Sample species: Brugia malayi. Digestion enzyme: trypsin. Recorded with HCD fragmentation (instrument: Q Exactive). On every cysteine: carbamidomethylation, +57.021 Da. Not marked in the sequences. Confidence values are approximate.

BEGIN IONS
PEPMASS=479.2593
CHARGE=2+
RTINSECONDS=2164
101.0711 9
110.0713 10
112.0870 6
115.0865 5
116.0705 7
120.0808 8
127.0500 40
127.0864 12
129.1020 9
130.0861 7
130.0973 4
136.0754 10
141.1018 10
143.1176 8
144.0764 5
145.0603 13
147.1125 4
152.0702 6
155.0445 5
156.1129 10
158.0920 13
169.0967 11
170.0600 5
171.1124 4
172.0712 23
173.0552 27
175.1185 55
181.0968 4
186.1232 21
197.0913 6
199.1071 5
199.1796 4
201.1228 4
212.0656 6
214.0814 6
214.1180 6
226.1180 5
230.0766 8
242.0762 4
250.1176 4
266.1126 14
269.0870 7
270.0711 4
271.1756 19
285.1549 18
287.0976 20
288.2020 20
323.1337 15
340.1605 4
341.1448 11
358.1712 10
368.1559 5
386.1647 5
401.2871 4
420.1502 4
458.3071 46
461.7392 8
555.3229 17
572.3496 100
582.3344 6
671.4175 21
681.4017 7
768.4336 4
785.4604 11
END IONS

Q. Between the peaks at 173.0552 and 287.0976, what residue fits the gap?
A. That is a gap of 114.0424, so it matches asparagine (N) (residue mass 114.0429).

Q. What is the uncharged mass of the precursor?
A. Taking the proton mass 1.00728 off the m/z and then multiplying by 2 gives 956.504 Da.

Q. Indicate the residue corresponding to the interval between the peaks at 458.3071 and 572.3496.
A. Spacing 114.0425 -> asparagine (N), residue mass 114.0429.

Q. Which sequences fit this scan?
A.
1. GDNVNGIIR (confidence 0.99)

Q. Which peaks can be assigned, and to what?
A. [(175.12, "y1"), (288.20, "y2"), (401.29, "y3"), (458.31, "y4"), (572.35, "y5"), (671.42, "y6"), (785.46, "y7"), (173.06, "b2"), (287.10, "b3"), (386.16, "b4"), (158.09, "y1-17"), (271.18, "y2-17"), (555.32, "y5-17"), (768.43, "y7-17"), (155.04, "b2-18"), (269.09, "b3-18"), (270.07, "b3-17"), (368.16, "b4-18"), (145.06, "a2"), (358.17, "a4"), (143.12, "internal-GI-28"), (144.08, "internal-NG-28"), (171.11, "internal-GI"), (172.07, "internal-NG"), (186.12, "internal-NV-28"), (214.12, "internal-NV"), (230.08, "internal-DN"), (285.15, "internal-NGI"), (112.09, "immonium R-17")]

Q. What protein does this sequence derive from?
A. Superoxide dismutase [Cu-Zn] (SOD, Q6T8C4), residues 11 to 19; it is shared, with other genes numbering 1.

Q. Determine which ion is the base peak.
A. Ion y5 is the peak at m/z 572.3496: the last 5 residues (NGIIR), charge 1+.

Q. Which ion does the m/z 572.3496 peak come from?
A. m/z 572.3496, ion y5, the last 5 residues (NGIIR), charge 1+.